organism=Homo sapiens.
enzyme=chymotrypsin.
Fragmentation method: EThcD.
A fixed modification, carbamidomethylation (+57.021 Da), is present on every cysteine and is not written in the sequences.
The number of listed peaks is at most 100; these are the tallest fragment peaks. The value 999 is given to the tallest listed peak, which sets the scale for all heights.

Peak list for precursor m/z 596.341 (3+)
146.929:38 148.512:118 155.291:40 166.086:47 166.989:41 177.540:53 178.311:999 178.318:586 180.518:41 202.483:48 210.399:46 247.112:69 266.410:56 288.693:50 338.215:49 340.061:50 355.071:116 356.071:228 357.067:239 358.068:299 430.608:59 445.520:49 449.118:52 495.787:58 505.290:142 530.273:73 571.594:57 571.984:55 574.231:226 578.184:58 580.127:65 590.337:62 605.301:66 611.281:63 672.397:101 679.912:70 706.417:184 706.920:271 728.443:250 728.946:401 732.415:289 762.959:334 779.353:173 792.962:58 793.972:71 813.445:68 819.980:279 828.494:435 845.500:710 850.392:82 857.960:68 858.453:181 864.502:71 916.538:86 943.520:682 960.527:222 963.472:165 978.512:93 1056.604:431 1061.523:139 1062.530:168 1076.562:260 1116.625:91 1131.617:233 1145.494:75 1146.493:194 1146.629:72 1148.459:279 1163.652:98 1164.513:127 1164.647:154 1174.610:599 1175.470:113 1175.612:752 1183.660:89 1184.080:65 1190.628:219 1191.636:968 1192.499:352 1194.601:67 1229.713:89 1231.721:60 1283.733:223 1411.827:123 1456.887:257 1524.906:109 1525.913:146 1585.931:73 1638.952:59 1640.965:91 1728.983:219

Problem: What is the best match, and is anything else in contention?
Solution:
  ADEIIIRDLNIKINF 0.99

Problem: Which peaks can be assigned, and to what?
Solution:
z7	845.500
c8	943.520
c7	828.494
c9	1056.604
z12²⁺ iso1	728.946
c13²⁺	762.959
z6	732.415
c14²⁺	819.980
c12²⁺ iso1	706.920
z12+H	1456.887
z12²⁺	728.443
c11	1283.733
z8	960.527
c12²⁺	706.417
c13 iso1	1525.913
z4	505.290
c12	1411.827
c13	1524.906
c6	672.397
z9	1116.625
z10	1229.713
z13+H	1585.931
y11²⁺	679.912
parent-H2O³⁺	590.337
c14	1638.952
z13²⁺	792.962
y1	166.086

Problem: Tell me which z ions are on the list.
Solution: z4, z6, z7, z8, z9, z10, z12 and z13.

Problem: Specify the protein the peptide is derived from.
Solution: Uromodulin (UMOD, P07911), residues 409 to 423.

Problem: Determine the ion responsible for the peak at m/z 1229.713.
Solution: m/z: 1229.713 | Ion: z10 | Description: the last 10 residues (IRDLNIKINF), charge 1+